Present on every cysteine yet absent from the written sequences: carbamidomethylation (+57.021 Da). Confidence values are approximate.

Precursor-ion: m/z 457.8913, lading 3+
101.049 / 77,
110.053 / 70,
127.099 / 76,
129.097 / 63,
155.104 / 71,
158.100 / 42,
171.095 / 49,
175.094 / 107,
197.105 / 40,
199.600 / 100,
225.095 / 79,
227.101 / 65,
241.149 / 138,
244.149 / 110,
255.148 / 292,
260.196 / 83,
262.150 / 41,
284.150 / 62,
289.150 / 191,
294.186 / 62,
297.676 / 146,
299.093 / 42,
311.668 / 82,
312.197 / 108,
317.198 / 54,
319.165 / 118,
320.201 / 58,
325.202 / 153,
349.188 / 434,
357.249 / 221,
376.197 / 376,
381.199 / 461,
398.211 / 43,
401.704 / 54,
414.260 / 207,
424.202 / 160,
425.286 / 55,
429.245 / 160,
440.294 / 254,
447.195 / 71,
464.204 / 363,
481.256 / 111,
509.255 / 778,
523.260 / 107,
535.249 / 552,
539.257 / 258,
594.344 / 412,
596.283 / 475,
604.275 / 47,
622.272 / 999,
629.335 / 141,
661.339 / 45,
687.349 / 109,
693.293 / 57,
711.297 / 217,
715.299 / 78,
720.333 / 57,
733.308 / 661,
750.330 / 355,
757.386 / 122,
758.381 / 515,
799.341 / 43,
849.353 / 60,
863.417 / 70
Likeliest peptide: SRHQLQSADSSR
Confidence: 99%
Elemental formula: C53H90N22O21; Calculated mass: 1370.6651 Da; Explained intensity: 42%; Backbone bonds with an ion: 8 of 11; Species: Homo sapiens; Neutral mass: 1370.652 Da; Cleavage: one end was not made by the enzyme
Annotated peaks:
101.049 / 77 (none),
110.053 / 70 (none),
127.099 / 76 (none),
129.097 / 63 (none),
155.104 / 71 (none),
158.100 / 42 (none),
171.095 / 49 (none),
175.094 / 107 (y3++),
197.105 / 40 (none),
199.600 / 100 (none),
225.095 / 79 (none),
227.101 / 65 (none),
241.149 / 138 (none),
244.149 / 110 (none),
255.148 / 292 (none),
260.196 / 83 (none),
262.150 / 41 (y2),
284.150 / 62 (none),
289.150 / 191 (none),
294.186 / 62 (none),
297.676 / 146 (none),
299.093 / 42 (none),
311.668 / 82 (b5++),
312.197 / 108 (none),
317.198 / 54 (none),
319.165 / 118 (none),
320.201 / 58 (none),
325.202 / 153 (none),
349.188 / 434 (y3),
357.249 / 221 (none),
376.197 / 376 (none),
381.199 / 461 (b3),
398.211 / 43 (none),
401.704 / 54 (none),
414.260 / 207 (none),
424.202 / 160 (none),
425.286 / 55 (none),
429.245 / 160 (none),
440.294 / 254 (none),
447.195 / 71 (none),
464.204 / 363 (y4),
481.256 / 111 (none),
509.255 / 778 (b4),
523.260 / 107 (none),
535.249 / 552 (y5),
539.257 / 258 (none),
594.344 / 412 (none),
596.283 / 475 (none),
604.275 / 47 (y6-H2O),
622.272 / 999 (y6),
629.335 / 141 (none),
661.339 / 45 (none),
687.349 / 109 (none),
693.293 / 57 (none),
711.297 / 217 (none),
715.299 / 78 (none),
720.333 / 57 (none),
733.308 / 661 (y7-NH3),
750.330 / 355 (y7),
757.386 / 122 (none),
758.381 / 515 (none),
799.341 / 43 (none),
849.353 / 60 (none),
863.417 / 70 (y8)

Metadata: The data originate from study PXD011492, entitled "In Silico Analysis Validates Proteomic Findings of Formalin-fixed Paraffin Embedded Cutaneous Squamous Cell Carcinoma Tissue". Biological source: Homo sapiens. Protease used: trypsin. The instrument was LTQ Orbitrap.